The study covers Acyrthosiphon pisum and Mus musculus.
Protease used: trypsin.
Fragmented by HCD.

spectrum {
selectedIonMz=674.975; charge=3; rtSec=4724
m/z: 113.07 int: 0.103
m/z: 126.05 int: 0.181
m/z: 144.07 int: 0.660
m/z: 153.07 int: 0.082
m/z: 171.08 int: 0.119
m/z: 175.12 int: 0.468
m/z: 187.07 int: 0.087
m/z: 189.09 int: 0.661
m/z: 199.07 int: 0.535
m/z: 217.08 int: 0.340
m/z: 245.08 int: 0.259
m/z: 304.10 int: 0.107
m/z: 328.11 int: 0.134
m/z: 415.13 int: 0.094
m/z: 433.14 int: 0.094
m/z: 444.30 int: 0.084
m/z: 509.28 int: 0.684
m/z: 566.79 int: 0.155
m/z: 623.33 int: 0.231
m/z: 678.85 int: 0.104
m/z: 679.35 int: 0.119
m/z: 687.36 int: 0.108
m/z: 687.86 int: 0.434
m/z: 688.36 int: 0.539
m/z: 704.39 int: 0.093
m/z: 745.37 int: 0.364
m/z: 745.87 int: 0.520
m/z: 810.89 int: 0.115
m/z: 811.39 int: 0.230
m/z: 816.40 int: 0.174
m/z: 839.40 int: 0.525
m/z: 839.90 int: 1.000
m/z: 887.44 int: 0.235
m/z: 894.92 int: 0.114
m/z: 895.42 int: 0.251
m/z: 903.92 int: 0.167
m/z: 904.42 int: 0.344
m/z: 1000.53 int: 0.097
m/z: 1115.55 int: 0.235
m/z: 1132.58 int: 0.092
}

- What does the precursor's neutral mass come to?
  The calculation (m/z − 1.00728) × 3 returns 2021.903 Da.

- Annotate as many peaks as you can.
  175.12,y1 +R
444.30,y3 +LR
704.39,y5 +ME
509.28,y8^2 +LAE
1132.58,y9 +D
566.79,y9^2
623.33,y10^2 +I
687.86,y11^2 +E
745.37,y12^2 +D
810.89,y13^2 +M
839.40,y14^2 +G
903.92,y15^2 +E
217.08,b2 +DT
687.36,y5-NH3
816.40,y6-NH3
887.44,y7-NH3
1000.53,y8-NH3
1115.55,y9-NH3
678.85,y11-H2O^2
894.92,y15-H2O^2
199.07,b2-H2O
328.11,b3-H2O
189.09,a2
187.07,int EG
245.08,int DE
304.10,int GMD
433.14,int EGMD
679.35,y11-H2O^2 iso1
688.36,y11^2 iso1
745.87,y12^2 iso1
839.90,y14^2 iso1
904.42,y15^2 iso1

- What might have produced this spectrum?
  DTEGMDEIDLAEMELRR
Match confidence: 99%

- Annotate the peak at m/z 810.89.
  The peak at m/z 810.89 belongs to y13^2, i.e. the last 13 residues (MDEIDLAEMELRR), charge 2+.

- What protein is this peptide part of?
  Plasma membrane calcium-transporting ATPase 4 (Atp2b4, Q6Q477, Mus musculus), residues 1073 to 1089.